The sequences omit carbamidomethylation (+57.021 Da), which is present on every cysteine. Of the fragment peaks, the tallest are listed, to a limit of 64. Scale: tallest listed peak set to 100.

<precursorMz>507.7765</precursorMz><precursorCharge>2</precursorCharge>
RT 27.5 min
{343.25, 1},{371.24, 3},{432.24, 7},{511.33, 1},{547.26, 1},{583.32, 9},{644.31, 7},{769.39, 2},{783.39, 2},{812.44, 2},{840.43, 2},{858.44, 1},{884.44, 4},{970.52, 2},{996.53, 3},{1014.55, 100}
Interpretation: ITRPDWAR
P(correct): 99%
Next best: nothing close
Matched intensity: 96%
Organism: Caulobacter vibrioides
Measured neutral mass: 1013.538 Da
Peptide ends: one end was not made by the enzyme
Peak labels:
mz,ion
343.25,a3
371.24,b3
432.24,y3
547.26,y4
583.32,b5
644.31,y5
769.39,b6
783.39,y6-NH3
812.44,a7
840.43,b7
884.44,y7-NH3
1014.55,p

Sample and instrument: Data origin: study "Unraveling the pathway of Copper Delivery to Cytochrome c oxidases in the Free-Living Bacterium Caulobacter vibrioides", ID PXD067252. This sample is of Caulobacter vibrioides NA1000 origin. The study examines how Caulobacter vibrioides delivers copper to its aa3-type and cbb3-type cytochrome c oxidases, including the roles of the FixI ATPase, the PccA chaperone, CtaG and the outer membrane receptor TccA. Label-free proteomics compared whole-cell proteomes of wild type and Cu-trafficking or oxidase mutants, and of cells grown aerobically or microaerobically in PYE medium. The proteins had been digested by trypsin. The experiment used timsTOF Pro as its mass spectrometer.